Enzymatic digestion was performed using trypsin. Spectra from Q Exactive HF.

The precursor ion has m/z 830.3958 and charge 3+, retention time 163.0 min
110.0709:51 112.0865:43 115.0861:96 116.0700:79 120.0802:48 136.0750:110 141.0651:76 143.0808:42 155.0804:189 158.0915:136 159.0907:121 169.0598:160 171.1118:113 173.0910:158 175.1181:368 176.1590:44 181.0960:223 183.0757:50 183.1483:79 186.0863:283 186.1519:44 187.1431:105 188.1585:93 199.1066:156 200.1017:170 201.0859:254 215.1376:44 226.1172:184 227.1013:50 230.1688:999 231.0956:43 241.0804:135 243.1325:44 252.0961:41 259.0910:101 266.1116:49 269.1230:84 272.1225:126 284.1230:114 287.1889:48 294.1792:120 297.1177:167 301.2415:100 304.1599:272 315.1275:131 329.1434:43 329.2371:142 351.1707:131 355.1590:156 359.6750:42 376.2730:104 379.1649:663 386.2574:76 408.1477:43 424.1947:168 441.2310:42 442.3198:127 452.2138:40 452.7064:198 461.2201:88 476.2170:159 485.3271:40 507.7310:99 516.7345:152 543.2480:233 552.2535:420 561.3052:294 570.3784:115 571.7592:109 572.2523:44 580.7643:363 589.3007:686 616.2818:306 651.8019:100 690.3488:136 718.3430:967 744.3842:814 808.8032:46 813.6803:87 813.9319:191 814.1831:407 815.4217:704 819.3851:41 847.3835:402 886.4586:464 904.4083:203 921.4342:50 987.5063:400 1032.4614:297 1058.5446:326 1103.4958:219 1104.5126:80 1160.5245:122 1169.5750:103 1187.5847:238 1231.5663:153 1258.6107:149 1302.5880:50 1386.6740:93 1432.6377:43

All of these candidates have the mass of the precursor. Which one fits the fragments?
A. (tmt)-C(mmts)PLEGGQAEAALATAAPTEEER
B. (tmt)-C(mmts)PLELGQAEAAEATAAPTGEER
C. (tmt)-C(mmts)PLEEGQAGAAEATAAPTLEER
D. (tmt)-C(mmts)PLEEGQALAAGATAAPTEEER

C fits best. Matched b and y ion counts: 11 for A, 6 for B, 21 for C and 11 for D.

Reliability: firm
Ion assignments:
112.0865 imm. R-17
115.0861 int(AA-28)
143.0808 int(AA)
155.0804 int(AT-18)
158.0915 y_1-17
171.1118 int(PT-28)
173.0910 int(AT)
175.1181 y_1
181.0960 int(PT-18)
183.0757 int(AE-18)
186.0863 int(GQ)
187.1431 int(TL-28)
199.1066 int(PT)
200.1017 int(QA)
201.0859 int(AE)
215.1376 int(TL)
230.1688 cleaved tag
231.0956 int(EE-28)
241.0804 int(EE-18)
243.1325 int(LE)
259.0910 int(EE)
272.1225 int(AAE)
297.1177 int(EGQ-18)
304.1599 y_2
315.1275 int(EGQ)
329.1434 int(GAAE)
351.1707 a_1
379.1649 b_1
441.2310 int(PTLE)
476.2170 b_2
561.3052 a_3
589.3007 b_3
690.3488 a_4
718.3430 b_4
744.3842 y_6
815.4217 y_7
819.3851 a_5
847.3835 b_5
886.4586 y_8
904.4083 b_6
987.5063 y_9
1032.4614 b_7
1058.5446 y_10
1103.4958 b_8
1160.5245 b_9
1169.5750 y_11-18
1187.5847 y_11
1231.5663 b_10
1258.6107 y_12
1302.5880 b_11
1386.6740 y_14